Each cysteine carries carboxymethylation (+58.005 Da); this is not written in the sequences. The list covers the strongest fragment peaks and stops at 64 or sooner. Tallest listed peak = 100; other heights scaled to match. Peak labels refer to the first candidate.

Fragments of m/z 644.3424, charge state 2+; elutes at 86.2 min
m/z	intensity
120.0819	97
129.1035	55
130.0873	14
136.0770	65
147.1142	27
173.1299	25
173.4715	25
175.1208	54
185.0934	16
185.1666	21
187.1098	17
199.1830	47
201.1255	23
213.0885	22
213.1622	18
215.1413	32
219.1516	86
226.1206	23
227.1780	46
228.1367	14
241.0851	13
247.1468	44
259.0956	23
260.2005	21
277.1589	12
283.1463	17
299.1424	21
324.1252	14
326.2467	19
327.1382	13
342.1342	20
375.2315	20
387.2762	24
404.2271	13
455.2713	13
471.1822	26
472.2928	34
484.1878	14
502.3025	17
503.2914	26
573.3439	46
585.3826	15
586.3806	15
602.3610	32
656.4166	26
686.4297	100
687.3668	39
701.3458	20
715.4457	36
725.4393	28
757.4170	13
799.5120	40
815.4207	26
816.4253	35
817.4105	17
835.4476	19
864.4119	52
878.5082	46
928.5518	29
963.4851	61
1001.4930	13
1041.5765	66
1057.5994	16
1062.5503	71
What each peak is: 175.1208 y1 +R; 387.2762 y3 +VL; 502.3025 y4 +D; 573.3439 y5 +A; 686.4297 y6 +L; 799.5120 y7 +I; 928.5518 y8 +E; 1057.5994 y9 +E; 213.0885 b2-18; 342.1342 b3-18; 471.1822 b4-18
Candidate: ETEEILADVLR
Confidence: 99%
Close rivals: n/a
PTMs: none | Elemental formula: C55H94N14O21 | Calculated monoisotopic mass: 1286.6718 Da | Bonds covered: 8 of 10 | Taxon: Sus scrofa | Residues the ladder does not order: E1-T2, V9-L10

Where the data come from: Sampled organism(s): Sus scrofa. Experimental condition: material: small intestinal submucosa; treatment: decellularized (commercial). The proteins underwent trypsin digestion. The instrument in this experiment was Orbitrap Fusion.